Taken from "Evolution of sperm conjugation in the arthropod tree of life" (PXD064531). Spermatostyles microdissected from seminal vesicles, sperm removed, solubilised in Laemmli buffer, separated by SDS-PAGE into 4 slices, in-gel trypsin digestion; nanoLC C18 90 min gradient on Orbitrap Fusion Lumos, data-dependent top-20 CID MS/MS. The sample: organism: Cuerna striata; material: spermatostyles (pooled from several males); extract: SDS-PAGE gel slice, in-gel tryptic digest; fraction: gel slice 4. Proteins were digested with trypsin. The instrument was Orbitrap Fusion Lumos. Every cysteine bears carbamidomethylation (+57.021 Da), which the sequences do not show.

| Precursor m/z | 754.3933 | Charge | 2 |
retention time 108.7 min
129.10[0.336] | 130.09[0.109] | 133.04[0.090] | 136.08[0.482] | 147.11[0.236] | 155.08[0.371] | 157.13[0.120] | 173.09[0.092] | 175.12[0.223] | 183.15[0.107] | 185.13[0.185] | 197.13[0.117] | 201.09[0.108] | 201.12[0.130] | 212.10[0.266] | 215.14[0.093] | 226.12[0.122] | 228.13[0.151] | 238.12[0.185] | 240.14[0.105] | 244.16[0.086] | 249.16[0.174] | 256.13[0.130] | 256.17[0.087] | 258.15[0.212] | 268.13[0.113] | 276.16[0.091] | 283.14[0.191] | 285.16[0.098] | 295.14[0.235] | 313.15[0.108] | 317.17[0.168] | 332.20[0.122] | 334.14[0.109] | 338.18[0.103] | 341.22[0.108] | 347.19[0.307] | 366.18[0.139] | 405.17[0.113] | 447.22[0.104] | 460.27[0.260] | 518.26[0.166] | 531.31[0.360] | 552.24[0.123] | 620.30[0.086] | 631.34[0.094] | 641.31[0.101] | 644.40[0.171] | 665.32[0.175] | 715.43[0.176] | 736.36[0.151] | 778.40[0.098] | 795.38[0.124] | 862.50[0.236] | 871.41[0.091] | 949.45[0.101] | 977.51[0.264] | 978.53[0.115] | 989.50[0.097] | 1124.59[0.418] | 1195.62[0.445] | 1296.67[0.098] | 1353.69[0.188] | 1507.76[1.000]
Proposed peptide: GPGTAFDFALALAEK
Conf.: confident, 99%
Runners-up: none
Molecular formula: C70H106N16O21 | Calculated mass: 1506.7718 Da | Matched intensity: 54% | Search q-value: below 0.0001 | Neutral mass: 1506.772 Da | Order not fixed by the main ion series: G1-P2
Peak labels:
- y1-H2O, 129.10
- y1-NH3, 130.09
- y1, 147.11
- b2, 155.08
- int. AL-CO, 157.13
- int. TA, 173.09
- int. AL, 185.13
- int. AE, 201.09
- b3, 212.10
- int. PGT-H2O, 238.12
- int. PGT, 256.13
- int. ALA, 256.17
- y2-H2O, 258.15
- y2, 276.16
- b4-H2O, 295.14
- b4, 313.15
- int. FAL, 332.20
- int. AFD, 334.14
- y3, 347.19
- b5-H2O, 366.18
- int. DFAL, 447.22
- y4, 460.27
- y5, 531.31
- y6, 644.40
- y7, 715.43
- y8, 862.50
- y9, 977.51
- y10, 1124.59
- y11, 1195.62
- y12, 1296.67
- y13, 1353.69